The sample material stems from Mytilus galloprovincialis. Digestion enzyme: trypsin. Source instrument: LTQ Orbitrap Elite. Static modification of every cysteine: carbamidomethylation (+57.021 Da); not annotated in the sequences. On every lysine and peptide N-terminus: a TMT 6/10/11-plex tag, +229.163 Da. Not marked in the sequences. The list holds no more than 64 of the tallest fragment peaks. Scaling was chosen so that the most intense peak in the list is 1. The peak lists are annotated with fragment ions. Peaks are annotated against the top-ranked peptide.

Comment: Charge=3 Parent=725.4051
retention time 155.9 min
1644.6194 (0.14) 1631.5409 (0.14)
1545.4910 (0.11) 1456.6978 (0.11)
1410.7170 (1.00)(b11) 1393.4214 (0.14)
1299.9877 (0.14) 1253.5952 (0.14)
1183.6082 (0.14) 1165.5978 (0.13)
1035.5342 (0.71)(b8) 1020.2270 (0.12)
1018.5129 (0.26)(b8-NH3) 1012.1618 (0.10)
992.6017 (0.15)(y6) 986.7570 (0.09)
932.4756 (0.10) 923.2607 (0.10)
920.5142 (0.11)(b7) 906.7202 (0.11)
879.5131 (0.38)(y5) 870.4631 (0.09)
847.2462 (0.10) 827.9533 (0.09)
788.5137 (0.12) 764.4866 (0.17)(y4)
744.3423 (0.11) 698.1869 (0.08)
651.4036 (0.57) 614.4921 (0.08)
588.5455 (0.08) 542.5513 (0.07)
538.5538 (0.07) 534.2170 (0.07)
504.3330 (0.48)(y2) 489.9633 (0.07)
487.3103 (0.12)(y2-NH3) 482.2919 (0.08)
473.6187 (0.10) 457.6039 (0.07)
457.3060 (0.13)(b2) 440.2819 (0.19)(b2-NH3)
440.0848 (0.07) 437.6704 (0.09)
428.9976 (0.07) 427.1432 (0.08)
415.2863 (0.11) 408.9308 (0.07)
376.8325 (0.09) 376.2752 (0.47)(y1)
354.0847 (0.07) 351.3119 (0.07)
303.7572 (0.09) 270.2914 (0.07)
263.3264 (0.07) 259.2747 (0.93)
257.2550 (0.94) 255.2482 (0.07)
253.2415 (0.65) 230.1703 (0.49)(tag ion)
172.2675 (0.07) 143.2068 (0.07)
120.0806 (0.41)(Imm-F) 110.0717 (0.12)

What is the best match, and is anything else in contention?
1. ARPPPGDDFIDIFQK (0.99)